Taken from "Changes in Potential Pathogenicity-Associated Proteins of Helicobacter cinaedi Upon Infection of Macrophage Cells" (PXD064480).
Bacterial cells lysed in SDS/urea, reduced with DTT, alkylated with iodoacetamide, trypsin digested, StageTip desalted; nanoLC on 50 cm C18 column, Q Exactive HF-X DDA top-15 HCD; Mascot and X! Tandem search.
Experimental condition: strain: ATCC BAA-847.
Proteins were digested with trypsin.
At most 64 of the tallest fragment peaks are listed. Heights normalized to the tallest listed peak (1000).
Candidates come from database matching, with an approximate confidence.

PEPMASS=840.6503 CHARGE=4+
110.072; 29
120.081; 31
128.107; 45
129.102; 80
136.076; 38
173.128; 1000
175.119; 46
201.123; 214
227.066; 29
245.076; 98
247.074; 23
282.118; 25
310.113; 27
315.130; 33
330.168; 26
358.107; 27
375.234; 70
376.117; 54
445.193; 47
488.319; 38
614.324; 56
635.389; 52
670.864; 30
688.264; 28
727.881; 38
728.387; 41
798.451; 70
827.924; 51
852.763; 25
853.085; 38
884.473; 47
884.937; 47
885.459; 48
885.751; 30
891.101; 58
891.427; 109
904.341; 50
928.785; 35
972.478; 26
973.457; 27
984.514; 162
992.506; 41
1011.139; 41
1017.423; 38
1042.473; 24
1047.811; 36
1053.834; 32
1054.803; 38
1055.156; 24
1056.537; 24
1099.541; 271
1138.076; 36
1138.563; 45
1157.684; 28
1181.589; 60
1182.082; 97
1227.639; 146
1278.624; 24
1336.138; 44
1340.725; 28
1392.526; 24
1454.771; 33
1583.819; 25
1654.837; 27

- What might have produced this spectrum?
  SIEDMLN(+0.98)GHSYQTDIAENLKDGEYFISIR (confidence 95%)

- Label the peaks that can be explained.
  173.128 (a2), 1099.541 (y9), 201.123 (b2), 984.514 (y8), 1227.639 (y10), 245.076 (internal ED), 1182.082 (y20^2 isotope), 375.234 (y3), 798.451 (y6), 1181.589 (y20^2), 891.101 (y23^3), 614.324 (y10^2), 376.117 (internal EDM), 635.389 (y5), 827.924 (y14^2), 884.473 (y15^2), 445.193 (b4), 175.119 (y1), 1336.138 (y23^2), 992.506 (y17^2), 728.387 (y12^2 isotope), 727.881 (y12^2), 488.319 (y4), 136.076 (imm Y), 1138.076 (y19^2), 928.785 (y24^3), 315.130 (internal AEN), 1454.771 (y12), 1053.834 (y27^3), 120.081 (imm F), 670.864 (y11^2), 110.072 (imm H), 227.066 (internal ED-18), 1340.725 (y11), 310.113 (internal N(+0.98)GH), 1654.837 (y14), 358.107 (internal EDM-18), 972.478 (y25^3), 330.168 (b3), 1583.819 (y13), 852.763 (y22^3), 1278.624 (y22^2), 1056.537 (y18^2), 247.074 (internal DM)